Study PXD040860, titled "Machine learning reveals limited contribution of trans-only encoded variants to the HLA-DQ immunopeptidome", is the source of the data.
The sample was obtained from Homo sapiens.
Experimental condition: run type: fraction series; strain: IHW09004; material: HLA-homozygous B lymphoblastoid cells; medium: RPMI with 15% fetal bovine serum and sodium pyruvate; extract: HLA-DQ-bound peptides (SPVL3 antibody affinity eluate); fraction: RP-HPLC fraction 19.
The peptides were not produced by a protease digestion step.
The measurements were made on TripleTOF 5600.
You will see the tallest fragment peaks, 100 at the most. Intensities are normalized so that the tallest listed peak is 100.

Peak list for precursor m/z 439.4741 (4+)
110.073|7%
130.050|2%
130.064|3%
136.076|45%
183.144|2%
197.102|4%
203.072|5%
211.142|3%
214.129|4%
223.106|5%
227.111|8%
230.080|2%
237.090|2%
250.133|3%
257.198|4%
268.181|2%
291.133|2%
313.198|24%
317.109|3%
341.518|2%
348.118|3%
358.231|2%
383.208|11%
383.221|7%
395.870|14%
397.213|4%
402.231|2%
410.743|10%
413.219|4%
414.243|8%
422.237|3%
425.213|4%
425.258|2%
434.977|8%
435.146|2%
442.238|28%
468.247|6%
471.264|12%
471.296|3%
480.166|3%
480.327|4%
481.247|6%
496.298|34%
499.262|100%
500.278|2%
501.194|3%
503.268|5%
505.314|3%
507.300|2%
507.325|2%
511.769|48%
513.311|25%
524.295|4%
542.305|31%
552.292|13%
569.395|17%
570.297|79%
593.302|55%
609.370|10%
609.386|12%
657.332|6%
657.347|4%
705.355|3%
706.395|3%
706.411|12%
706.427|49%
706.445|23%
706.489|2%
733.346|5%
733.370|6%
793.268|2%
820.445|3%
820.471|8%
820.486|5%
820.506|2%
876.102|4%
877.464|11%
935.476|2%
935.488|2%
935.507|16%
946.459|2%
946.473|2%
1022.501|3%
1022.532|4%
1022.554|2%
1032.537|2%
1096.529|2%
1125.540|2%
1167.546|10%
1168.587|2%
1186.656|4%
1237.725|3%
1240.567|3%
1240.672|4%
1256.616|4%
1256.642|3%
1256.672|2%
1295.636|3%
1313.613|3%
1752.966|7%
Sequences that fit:
* RGVEGAYSDNPIIRHA: high
Modifications: none; Chemical formula: C75H119N25O24; Theoretical neutral mass: 1753.8860 Da; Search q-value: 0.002; Source protein: N-acetylglucosamine-1-phosphotransferase subunits alpha/beta (GNPTAB, Q3T906); Position in protein: 574-589; Neutral mass: 1753.867 Da; Residues whose order the peaks leave open: R1-G2, H15-A16
Peak assignments:
- b5+, 499.262
- b6+, 570.297
- y10++, 593.302
- y6+, 706.427
- y9++, 511.769
- imm Y, 136.076
- y4+, 496.298
- a6+, 542.305
- b4+, 442.238
- b3+, 313.198
- y8+, 935.507
- y10+++, 395.870
- b6-H2O+, 552.292
- a5+, 471.264
- y5+, 609.386
- y7++, 410.743
- a4+, 414.243
- precursor-H2O++++, 434.977
- y2+, 227.111
- imm H, 110.073
- y3+, 383.221
- y12++, 657.332
- b5-H2O+, 481.247
- b7+, 733.370
- y7+, 820.486
- y9-NH3++, 503.268
- y9+, 1022.532
- internal PIIR, 480.327
- b2+, 214.129
- b4-NH3+, 425.213
- b2-NH3+, 197.102
- y11+, 1256.642
- internal PI, 211.142
- y12-H2O+, 1295.636
- internal SDN, 317.109
- b5++, 250.133
- y7-NH3++, 402.231
- y10-NH3+, 1168.587
- y9+++, 341.518